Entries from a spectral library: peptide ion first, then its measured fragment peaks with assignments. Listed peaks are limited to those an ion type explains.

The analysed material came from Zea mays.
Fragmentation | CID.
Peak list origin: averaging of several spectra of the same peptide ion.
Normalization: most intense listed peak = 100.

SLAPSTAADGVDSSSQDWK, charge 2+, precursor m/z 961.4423
825.853/100 "y16(2+)"
861.372/35 "y17(2+)"
699.356/13 "b8"
628.322/13 "b7"
1108.475/12 "y10"
814.382/11 "b9"
1294.540/9 "y12"
837.363/8 "y7"
1223.501/8 "y11"
970.471/8 "b11"
610.309/7 "b7-H2O"
539.275/7 "b6-H2O"
557.285/7 "b6"
663.300/6 "y5"
750.330/6 "y6"
543.231/5 "int(PSTAAD)"
Conf.: 0.99

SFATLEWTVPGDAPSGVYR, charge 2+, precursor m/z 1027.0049
1018.482/100 "y10"
1017.491/29 "b9-H2O"
649.310/17 "b6"
835.387/14 "b7"
1117.549/13 "y11"
678.347/12 "y6"
1035.500/12 "b9"
749.383/12 "y7"
918.424/12 "b8-H2O"
936.433/11 "b8"
1218.598/11 "y12"
631.298/11 "b6-H2O"
502.258/9 "b5-H2O"
817.377/7 "b7-H2O"
520.268/7 "b5"
921.429/5 "y9"
1404.675/5 "y13"
407.186/5 "b4"
389.175/4 "b4-H2O"
807.391/4 "a7"
621.314/4 "a6"
1007.504/3 "a9"
Conf.: 0.99

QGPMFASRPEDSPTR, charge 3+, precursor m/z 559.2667
631.800/100 "y11(2+)"
553.255/68 "precursor-H2O(3+)"
745.844/46 "y13(2+)"
875.412/40 "b8"
697.320/39 "y12(2+)"
774.358/30 "y14(2+)"
460.243/22 "y4"
801.366/20 "y7"
522.748/20 "y9(2+)"
266.107/20 "b3-NH3"
575.270/9 "y5"
Conf.: 0.99

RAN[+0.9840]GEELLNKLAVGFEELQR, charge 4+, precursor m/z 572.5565
545.305/100 "y4"
674.343/77 "y5"
303.176/61 "y2"
658.285/61 "b6"
656.343/55 "y5-H2O"
416.262/46 "y3"
807.441/42 "b15(2+)"
733.899/39 "b14(2+)"
771.361/37 "b7"
655.859/32 "b12(2+)"
343.172/31 "b3"
884.447/28 "b8"
878.434/27 "y7"
758.927/27 "y13(2+)"
659.277/24 "b6+i"
620.338/24 "b11(2+)"
411.210/23 "y6(2+)"
821.416/22 "y6"
205.096/21 "int(GF)"
861.413/18 "y7-NH3"
998.487/17 "b9"
Conf.: 0.99

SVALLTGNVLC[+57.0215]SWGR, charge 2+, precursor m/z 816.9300
1149.537/100 "y10"
371.220/88 "b4"
1048.484/75 "y9"
778.362/67 "y6"
665.269/51 "y5"
258.139/47 "b3"
1262.624/46 "y11"
343.223/37 "a4"
484.304/31 "b5"
855.483/29 "b9"
878.430/28 "y7+i"
877.424/27 "y7"
505.246/25 "y4"
585.354/24 "b6"
808.413/20 "precursor-NH3(2+)"
808.902/19 "precursor-NH3(2+)+i"
714.852/17 "y13-H2O(2+)"
466.296/16 "b5-H2O"
399.253/16 "int(ALLT)"
807.920/16 "precursor-H2O(2+)"
298.205/15 "int(ALL)"
991.461/15 "y8"
992.452/15 "y8+i"
756.412/15 "b8"
456.312/14 "a5"
487.727/13 "y8-NH3(2+)"
838.459/13 "b9-NH3"
879.422/13 "y7+2i"
488.219/12 "y4-NH3"
1031.452/12 "y9-NH3"
567.348/12 "b6-H2O"
Conf.: 0.99